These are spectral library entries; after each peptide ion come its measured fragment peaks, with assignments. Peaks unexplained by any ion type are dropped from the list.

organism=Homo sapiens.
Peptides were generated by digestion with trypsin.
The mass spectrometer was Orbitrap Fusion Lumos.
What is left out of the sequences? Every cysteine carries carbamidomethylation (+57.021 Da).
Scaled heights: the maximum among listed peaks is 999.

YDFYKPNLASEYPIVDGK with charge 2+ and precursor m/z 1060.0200
(204.1332 377) "y2"
(279.0963 491) "b2"
(319.1590 357) "y3"
(418.2291 244) "y4"
(426.1636 999) "b3"
(628.3610 876) "y6"
(765.9062 234) "y14 2+"
(791.4238 298) "y7"
(1007.5084 250) "y9"
(1051.4923 346) "p-NH3 2+"
(1199.5688 193) "b10"
(1402.7047 975) "y13"
Est. probability: 99%

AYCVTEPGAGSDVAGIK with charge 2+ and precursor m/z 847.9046
(147.1126 70) "y1"
(207.1125 110) "a2"
(232.1104 88) "internal CV-CO"
(235.1072 53) "b2"
(260.1059 76) "internal CV"
(317.2185 40) "y3"
(343.1432 130) "internal CVT-H2O"
(361.1531 71) "internal CVT"
(388.2545 86) "y4"
(395.1382 313) "b3"
(485.1967 67) "internal PGAGSD"
(487.3231 88) "y5"
(706.2899 38) "b6-H2O"
(746.4016 109) "y8"
(874.4617 72) "y10"
(971.5139 999) "y11"
(1082.5460 81) "y12-H2O"
(1201.6038 254) "y13"
(1300.6842 73) "y14"
Est. probability: 99%

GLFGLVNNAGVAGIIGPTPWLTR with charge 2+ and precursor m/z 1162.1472
(175.1193 96) "y1"
(276.1647 114) "y2"
(375.2000 211) "b4"
(460.2905 236) "a5"
(488.2871 183) "b5"
(587.3520 93) "b6"
(672.3769 221) "y5"
(798.4116 106) "b8-NH3"
(869.4566 103) "b9-NH3"
(870.4686 310) "y7"
(910.4808 137) "y8-NH3"
(926.4708 122) "b10-NH3"
(927.5009 965) "y8"
(1040.5872 662) "y9"
(1153.6586 170) "y10"
(1210.6931 800) "y11"
(1281.7284 999) "y12"
(1380.8019 146) "y13"
(1437.8164 862) "y14"
(1508.8488 391) "y15"
(1622.8959 339) "y16"
(1736.9382 545) "y17"
(1835.9926 264) "y18"
Est. probability: 99%